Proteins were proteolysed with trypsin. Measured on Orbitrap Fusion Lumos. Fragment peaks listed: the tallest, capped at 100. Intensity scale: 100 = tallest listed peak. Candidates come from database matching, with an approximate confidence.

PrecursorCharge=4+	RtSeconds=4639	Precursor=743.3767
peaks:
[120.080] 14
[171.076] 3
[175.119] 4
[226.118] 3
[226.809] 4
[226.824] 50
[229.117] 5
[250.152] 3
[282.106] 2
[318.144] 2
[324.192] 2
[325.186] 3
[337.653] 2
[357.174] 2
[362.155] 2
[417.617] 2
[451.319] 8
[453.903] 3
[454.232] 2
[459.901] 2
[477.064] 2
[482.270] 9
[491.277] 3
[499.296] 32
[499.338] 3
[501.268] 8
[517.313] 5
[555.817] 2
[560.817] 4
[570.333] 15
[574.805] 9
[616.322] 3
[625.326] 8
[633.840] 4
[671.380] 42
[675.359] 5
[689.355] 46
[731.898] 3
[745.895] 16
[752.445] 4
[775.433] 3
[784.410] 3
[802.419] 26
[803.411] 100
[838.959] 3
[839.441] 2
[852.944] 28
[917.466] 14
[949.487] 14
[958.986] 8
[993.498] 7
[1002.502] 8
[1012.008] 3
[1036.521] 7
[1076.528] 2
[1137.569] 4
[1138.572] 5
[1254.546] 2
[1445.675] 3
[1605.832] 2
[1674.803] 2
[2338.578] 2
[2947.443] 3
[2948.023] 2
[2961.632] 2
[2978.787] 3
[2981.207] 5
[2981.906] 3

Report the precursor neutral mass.
Mass (neutral) 2969.478 Da, computed as (m/z − 1.00728) × 4.

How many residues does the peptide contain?
Number of residues: 23.

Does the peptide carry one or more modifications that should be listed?
Yes, it has a TMTpro tag on the N-terminus.

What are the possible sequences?
[TMTpro]-ADRQPEFTQIDVETSFMTAPQVR, probability 0.99

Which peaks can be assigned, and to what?
120.080	Imm-F
175.119	y1
226.118	int(QP)
229.117	int(ID)
250.152	y4^2+
324.192	b3^2+
325.186	int(PQV)
357.174	int(QID)
482.270	y4-NH3
491.277	b2
499.296	y4
501.268	b6^2+
570.333	y5
574.805	b7^2+
616.322	b8-H2O^2+
625.326	b8^2+
671.380	y6
689.355	b9^2+
745.895	b10^2+
775.433	b4
784.410	y7-H2O
802.419	y7
803.411	b11^2+
852.944	b12^2+
917.466	b13^2+
949.487	y8
958.986	b14-H2O^2+
1002.502	b15-H2O^2+
1036.521	y9
1076.528	b16-NH3^2+
1137.569	y10
1138.572	y10 isotope

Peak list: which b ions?
b2, b3, b4, b6, b7, b8, b9, b10, b11, b12 and b13.

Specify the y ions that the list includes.
y1, y4, y5, y6, y7, y8, y9 and y10.

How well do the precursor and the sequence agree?
The theoretical m/z is 743.3792, which gives an error of -3.4 ppm.